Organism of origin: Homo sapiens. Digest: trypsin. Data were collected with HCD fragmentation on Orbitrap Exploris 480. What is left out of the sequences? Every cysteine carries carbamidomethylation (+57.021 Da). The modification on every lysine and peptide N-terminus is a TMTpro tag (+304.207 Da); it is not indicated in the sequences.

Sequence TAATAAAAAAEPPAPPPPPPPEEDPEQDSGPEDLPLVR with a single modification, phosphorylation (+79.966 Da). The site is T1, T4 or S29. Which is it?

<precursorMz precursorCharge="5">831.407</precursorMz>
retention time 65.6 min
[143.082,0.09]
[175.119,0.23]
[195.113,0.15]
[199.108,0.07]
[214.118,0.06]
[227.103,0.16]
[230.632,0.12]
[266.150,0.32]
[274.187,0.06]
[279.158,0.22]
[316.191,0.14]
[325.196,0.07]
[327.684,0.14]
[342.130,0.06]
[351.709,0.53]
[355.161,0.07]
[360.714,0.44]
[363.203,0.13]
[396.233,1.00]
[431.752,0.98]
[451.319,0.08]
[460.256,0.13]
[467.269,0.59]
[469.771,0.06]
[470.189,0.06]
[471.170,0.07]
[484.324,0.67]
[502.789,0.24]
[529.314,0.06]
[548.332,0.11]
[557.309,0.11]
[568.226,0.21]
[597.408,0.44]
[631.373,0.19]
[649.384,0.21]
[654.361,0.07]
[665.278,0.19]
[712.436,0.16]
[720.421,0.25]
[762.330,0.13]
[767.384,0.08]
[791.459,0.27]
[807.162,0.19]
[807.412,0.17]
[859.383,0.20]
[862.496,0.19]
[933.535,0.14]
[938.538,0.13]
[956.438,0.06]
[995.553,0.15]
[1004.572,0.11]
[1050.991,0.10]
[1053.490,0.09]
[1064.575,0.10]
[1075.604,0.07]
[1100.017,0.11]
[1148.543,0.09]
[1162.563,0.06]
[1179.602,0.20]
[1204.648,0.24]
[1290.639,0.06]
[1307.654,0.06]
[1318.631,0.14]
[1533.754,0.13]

S29 accounts for b5 at 720.421, b6 at 791.459 and b11 at 1204.648, which T4 cannot do. Putting the modification on S29 matches b5 at 720.421, b6 at 791.459 and b11 at 1204.648; putting it on T1 does not. Site: S29. Peptide: TAATAAAAAAEPPAPPPPPPPEEDPEQDS(ph)GPEDLPLVR.

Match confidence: secure, 99%
Peak annotations: 175.119 (y1); 214.118 (internal-AAA); 266.150 (internal-PPA); 274.187 (y2); 342.130 (internal-EDP); 355.161 (internal-PEQ); 363.203 (internal-PPAP); 460.256 (internal-PPAPP); 469.771 (y8++); 470.189 (internal-DPEQ); 471.170 (internal-PEED); 484.324 (y4); 548.332 (b3); 557.309 (internal-PPAPPP); 568.226 (internal-PPEED); 597.408 (y5); 631.373 (b4-H2O); 649.384 (b4); 665.278 (internal-PPPEED); 712.436 (y6); 720.421 (b5); 767.384 (y14-H3PO4++); 791.459 (b6); 862.496 (b7); 933.535 (b8); 938.538 (y8); 995.553 (y9); 1004.572 (b9); 1050.991 (y19-H3PO4++); 1064.575 (y10-H3PO4); 1075.604 (b10); 1179.602 (y11-H3PO4); 1204.648 (b11); 1307.654 (y12-H3PO4); 1533.754 (y14-H3PO4)